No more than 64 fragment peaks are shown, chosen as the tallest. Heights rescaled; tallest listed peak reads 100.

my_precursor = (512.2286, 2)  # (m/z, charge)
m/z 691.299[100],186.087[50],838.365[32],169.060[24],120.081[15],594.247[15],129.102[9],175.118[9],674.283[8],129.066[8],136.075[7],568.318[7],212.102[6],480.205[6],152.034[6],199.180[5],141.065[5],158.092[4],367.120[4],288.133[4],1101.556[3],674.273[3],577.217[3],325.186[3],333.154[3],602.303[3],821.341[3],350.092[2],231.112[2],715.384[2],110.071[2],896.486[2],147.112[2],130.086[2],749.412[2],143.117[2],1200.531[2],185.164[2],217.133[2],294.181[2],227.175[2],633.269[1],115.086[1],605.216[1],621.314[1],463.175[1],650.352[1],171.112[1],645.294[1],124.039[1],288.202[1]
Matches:
* QGAEQEHQP, tentative
Measured neutral mass: 1022.443 Da
What each peak is: 110.071 imm. H; 158.092 a2; 169.060 b2-NH3; 186.087 b2; 821.341 y7-NH3; 838.365 y7

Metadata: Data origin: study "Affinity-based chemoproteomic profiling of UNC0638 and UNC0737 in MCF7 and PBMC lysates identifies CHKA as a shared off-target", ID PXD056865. The analysed material came from Homo sapiens. Sample conditions: strain: peripheral blood mononuclear cells; material: whole cell lysate; extract: affinity pull-down on immobilised UNC0965 (biotinylated UNC0638). Digestion enzyme: trypsin. The instrument in this experiment was Q Exactive. Fragment peaks have been charge-reduced to 1+ wherever their charge could be determined.